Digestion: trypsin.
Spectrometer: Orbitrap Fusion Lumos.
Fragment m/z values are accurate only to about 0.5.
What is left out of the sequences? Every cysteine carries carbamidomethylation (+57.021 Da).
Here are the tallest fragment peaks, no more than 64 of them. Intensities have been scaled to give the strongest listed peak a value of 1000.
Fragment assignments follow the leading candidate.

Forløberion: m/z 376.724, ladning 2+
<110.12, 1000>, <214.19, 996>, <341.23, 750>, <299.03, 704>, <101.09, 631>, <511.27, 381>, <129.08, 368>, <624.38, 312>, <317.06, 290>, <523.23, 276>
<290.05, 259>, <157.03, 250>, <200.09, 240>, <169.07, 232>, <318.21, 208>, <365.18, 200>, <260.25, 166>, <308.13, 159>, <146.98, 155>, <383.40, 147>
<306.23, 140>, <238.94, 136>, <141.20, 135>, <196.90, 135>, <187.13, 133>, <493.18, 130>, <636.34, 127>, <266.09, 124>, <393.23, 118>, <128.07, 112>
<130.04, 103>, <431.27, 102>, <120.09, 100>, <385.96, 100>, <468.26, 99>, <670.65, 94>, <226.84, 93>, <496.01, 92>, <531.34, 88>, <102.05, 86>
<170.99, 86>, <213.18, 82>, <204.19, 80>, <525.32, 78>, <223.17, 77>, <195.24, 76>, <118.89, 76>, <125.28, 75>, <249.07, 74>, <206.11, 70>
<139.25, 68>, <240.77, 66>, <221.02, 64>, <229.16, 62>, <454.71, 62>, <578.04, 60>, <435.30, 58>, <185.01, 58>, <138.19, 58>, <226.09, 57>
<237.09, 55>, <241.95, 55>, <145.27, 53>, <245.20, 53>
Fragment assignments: 146.98 [y1], 260.25 [y2], 308.13 [b3], 493.18 [b5], 129.08 [y1-H2O], 290.05 [b3-H2O]
Peptide call: HLGNAIK
Confidence: 60%
Runners-up: HLNALGK (10%)
Another sequence also explains some of the peaks.
Precursor neutral mass: 751.433 Da